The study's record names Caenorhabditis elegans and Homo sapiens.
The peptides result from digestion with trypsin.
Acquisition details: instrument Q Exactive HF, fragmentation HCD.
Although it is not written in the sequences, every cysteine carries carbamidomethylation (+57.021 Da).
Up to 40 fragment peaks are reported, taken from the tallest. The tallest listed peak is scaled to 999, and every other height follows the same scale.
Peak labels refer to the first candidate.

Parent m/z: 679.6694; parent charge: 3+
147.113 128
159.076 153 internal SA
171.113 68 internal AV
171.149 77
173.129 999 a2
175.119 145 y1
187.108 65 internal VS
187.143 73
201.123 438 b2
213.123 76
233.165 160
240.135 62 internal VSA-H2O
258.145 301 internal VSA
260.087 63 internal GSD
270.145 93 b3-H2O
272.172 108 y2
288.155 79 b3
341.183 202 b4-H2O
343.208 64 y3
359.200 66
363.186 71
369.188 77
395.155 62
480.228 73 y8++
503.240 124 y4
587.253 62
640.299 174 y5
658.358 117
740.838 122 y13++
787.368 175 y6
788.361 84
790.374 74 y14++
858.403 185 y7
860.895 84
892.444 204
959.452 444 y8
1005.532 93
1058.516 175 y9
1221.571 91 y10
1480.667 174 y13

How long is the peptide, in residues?
It contains 19 residues.

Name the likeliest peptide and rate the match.
  TVSAVVGSDYVTAFHCAPR | near certain

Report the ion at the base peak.
Assignment for m/z 173.129: a2, i.e. the first 2 residues (TV), charge 1+, minus CO.

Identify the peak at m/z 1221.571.
Identity of m/z 1221.571: y10 - the last 10 residues (YVTAFHCAPR), charge 1+.